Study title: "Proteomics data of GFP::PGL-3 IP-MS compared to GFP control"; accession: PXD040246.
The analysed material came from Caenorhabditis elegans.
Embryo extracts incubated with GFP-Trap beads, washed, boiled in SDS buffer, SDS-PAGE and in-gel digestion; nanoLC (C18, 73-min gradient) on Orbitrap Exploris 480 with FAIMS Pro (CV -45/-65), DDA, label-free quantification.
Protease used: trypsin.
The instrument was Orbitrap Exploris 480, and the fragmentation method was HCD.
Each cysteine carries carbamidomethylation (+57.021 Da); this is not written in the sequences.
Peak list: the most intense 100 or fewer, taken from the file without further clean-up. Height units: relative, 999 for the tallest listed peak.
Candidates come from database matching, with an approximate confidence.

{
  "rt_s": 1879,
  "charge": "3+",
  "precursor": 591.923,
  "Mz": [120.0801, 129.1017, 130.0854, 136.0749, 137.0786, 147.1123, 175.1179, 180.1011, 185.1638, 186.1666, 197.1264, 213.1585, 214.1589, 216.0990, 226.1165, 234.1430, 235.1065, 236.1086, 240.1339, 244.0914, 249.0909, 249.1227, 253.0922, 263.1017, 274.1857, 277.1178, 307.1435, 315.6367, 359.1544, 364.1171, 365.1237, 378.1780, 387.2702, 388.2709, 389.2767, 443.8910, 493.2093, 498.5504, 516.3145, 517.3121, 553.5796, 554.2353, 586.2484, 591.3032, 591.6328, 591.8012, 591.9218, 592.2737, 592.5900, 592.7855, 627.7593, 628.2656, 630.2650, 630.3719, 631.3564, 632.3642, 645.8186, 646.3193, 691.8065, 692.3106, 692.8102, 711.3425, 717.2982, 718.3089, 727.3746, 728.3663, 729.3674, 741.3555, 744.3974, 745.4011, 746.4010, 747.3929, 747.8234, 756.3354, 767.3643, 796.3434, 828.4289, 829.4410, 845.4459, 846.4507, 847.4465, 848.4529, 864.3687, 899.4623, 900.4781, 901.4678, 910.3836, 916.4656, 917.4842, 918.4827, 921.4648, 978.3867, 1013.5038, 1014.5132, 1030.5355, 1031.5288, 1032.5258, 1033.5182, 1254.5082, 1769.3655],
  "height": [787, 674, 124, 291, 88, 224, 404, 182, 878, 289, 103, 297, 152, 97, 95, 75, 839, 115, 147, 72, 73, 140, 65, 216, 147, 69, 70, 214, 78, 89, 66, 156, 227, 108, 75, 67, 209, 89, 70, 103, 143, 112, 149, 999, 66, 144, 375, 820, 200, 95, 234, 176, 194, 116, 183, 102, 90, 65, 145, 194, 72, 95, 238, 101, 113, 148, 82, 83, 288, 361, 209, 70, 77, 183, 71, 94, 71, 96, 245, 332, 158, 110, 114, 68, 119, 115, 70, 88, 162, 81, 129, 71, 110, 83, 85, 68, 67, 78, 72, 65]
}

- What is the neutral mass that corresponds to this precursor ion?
  By the relation M = (m/z − 1.00728) × 3, M is 1772.747 Da.

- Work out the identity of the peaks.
  F immonium 120.08, y1-H2O 129.10, y1-NH3 130.09, y1 147.11, a2 235.11, a2 iso1 236.11, b2 263.10, y2 307.14, y5^2 315.64, y6^2 359.15, y3 378.18, y4 493.21, y13^3 553.58, y9^2 554.24, parent-NH3^3 586.25, parent^3 591.92, y10^2 627.76, y10^2 iso1 628.27, y5 630.27, y11^2 691.81, y11^2 iso1 692.31, y11^2 iso2 692.81, y6 717.30, y12-NH3^2 747.82, y12^2 756.34, b6 796.34, y7 864.37, b7 910.38, y10 1254.51

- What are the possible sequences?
  DFEKFENFSHDACK
Confidence: confident